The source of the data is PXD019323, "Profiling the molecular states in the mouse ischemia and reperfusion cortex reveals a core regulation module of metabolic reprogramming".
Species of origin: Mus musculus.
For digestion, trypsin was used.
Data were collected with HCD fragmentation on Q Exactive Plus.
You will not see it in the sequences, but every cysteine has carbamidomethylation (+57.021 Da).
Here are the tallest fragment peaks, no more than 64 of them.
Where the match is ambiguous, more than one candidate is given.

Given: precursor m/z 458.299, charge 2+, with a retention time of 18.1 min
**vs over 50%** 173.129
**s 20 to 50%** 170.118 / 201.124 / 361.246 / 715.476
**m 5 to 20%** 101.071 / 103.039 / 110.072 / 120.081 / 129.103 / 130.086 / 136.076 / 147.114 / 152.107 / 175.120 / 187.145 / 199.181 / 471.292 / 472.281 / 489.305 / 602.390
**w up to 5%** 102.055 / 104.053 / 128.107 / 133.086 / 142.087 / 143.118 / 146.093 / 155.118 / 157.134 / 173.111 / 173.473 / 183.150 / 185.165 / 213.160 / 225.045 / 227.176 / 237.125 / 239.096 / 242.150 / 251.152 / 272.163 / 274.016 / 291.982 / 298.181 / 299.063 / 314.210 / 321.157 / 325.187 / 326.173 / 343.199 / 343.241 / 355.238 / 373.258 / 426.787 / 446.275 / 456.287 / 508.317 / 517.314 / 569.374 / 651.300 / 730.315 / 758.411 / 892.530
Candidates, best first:
1) TVLLQK[hydroxyisobutyryl]K (0.90)
Mods: hydroxyisobutyrylation on K6
Theoretical neutral mass: 914.5801 Da
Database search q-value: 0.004
From protein: SH3 and multiple ankyrin repeat domains protein 1 (Shank1, D3YZU1)
Measured neutral mass: 914.583 Da
Assigned peaks:
101.071 imm. Q
129.103 y1-H2O
130.086 y1-NH3
147.114 y1
173.129 a2
185.165 internal VL-CO
199.181 internal LL-CO
201.124 b2
213.160 internal VL
227.176 internal LL
242.150 internal LQ
314.210 b3
343.199 internal QK[hydroxyisobutyryl]
355.238 internal LLQ
361.246 y2
456.287 internal LQK[hydroxyisobutyryl]
471.292 y3-H2O
472.281 y3-NH3
489.305 y3
602.390 y4
715.476 y5